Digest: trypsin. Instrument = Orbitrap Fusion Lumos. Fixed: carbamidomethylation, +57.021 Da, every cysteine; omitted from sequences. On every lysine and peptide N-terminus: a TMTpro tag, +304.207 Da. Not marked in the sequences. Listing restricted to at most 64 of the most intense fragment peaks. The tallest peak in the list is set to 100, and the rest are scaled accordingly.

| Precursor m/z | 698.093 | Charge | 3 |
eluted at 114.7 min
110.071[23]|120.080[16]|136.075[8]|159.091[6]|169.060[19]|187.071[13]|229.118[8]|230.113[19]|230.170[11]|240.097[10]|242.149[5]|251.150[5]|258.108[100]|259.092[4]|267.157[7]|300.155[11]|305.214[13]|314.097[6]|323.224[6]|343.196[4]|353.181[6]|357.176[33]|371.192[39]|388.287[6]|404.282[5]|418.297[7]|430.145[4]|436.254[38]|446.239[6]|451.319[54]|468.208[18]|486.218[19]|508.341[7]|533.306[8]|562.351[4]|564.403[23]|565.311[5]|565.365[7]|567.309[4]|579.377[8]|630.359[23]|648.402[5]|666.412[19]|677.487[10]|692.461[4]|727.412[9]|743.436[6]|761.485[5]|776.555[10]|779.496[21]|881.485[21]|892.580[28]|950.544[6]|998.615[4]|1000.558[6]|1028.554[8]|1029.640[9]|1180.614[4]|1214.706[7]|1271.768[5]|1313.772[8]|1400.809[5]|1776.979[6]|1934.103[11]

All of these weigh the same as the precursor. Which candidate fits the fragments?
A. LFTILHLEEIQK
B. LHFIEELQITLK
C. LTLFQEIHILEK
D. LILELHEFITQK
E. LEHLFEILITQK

A (LFTILHLEEIQK). b and y ion matches: 13 for A, 3 for B, 4 for C, 3 for D and 4 for E.

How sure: 99%
Explained peaks:
ion	m/z
imm H	110.071
imm F	120.080
intact tag	305.214
internal EIQ-H2O	353.181
internal EIQ	371.192
b1	418.297
y1	451.319
y2-NH3	562.351
b2	565.365
y2	579.377
b3-H2O	648.402
b3	666.412
y3	692.461
b4-H2O	761.485
b4	779.496
b5	892.580
y5	950.544
b6	1029.640
b8	1271.768
y8	1313.772
b9	1400.809
Apparently also in the isolation window: MPPPPGFSTVVLLK, 3+, precursor 697.76. Ions: b2 533.306, y2 564.403, b3 630.359, y3 677.487, b4 727.412, y4 776.555, b6 881.485, b7 1028.554